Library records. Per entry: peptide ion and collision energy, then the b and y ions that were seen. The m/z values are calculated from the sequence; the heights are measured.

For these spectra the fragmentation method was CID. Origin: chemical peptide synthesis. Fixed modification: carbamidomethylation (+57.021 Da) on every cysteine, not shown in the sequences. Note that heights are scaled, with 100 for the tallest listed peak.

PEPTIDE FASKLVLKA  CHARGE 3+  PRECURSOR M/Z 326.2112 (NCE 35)
215.655; 6% = y4^2
218.150; 3% = y2
219.113; 16% = b2
272.197; 6% = y5^2
274.166; 2% = b5^2
331.234; 7% = y3
379.760; 100% = y7^2
415.279; 97% = y8^2
430.302; 8% = y4
434.240; 2% = b4
543.386; 4% = y5
547.324; 1% = b5

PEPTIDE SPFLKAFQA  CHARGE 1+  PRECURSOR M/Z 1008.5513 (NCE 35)
332.160; 11% = b3
445.245; 21% = b4
564.314; 16% = y5
573.340; 21% = b5
644.377; 41% = b6
677.398; 19% = y6
791.445; 77% = b7
824.466; 12% = y7
919.504; 100% = b8
921.519; 1% = y8

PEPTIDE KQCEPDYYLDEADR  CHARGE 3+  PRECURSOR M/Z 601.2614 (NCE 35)
175.119; 5% = y1
290.146; 11% = y2
303.130; 2% = y5^2
359.672; 24% = y6^2
361.183; 29% = y3
379.661; 1% = b6^2
417.191; 3% = b3
441.204; 22% = y7^2
461.192; 26% = b7^2
490.226; 52% = y4
522.735; 10% = y8^2
542.724; 100% = b8^2
546.234; 32% = b4
580.249; 3% = y9^2
605.253; 4% = y5
628.775; 11% = y10^2
643.287; 1% = b5
656.779; 41% = b10^2
693.296; 3% = y11^2
718.337; 63% = y6
721.301; 45% = b11^2
756.819; 27% = b12^2
758.314; 15% = b6
773.312; 1% = y12^2
814.333; 10% = b13^2
881.400; 19% = y7
921.377; 22% = b7
1044.463; 1% = y8
1084.440; 18% = b8
1197.525; 2% = b9

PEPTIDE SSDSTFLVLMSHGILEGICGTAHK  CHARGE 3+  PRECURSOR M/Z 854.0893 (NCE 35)
284.172; 4% = y2
290.098; 2% = b3
355.209; 4% = y3
377.130; 5% = b4
393.700; 2% = y7^2
422.211; 5% = y8^2
456.257; 6% = y4
478.178; 9% = b5
486.732; 6% = y9^2
513.278; 10% = y5
543.274; 11% = y10^2
625.246; 9% = b6
628.327; 10% = y12^2
653.311; 5% = b12^2
673.309; 38% = y6
681.822; 9% = b13^2
696.856; 15% = y13^2
738.330; 21% = b7
740.372; 39% = y14^2
786.393; 11% = y7
794.906; 8% = b15^2
805.893; 71% = y15^2
837.399; 34% = b8
843.414; 46% = y8
859.427; 1% = b16^2
862.435; 16% = y16^2
887.938; 14% = b17^2
911.969; 100% = y17^2
944.480; 6% = b18^2
950.483; 14% = b9
968.511; 94% = y18^2
972.457; 27% = y9
1024.495; 10% = b19^2
1042.045; 98% = y19^2
1053.006; 5% = b20^2
1081.523; 8% = b10
1085.541; 49% = y10
1092.569; 49% = y20^2
1103.530; 4% = b21^2
1136.085; 43% = y21^2
1139.048; 4% = b22^2
1168.555; 6% = b11
1193.598; 50% = y22^2
1198.625; 8% = y11
1207.578; 26% = b23^2
1237.114; 8% = y23^2
1255.646; 6% = y12
1305.614; 5% = b12
1362.636; 8% = b13
1392.705; 2% = y13
1475.720; 14% = b14
1479.737; 2% = y14
1588.804; 5% = b15
1717.847; 2% = b16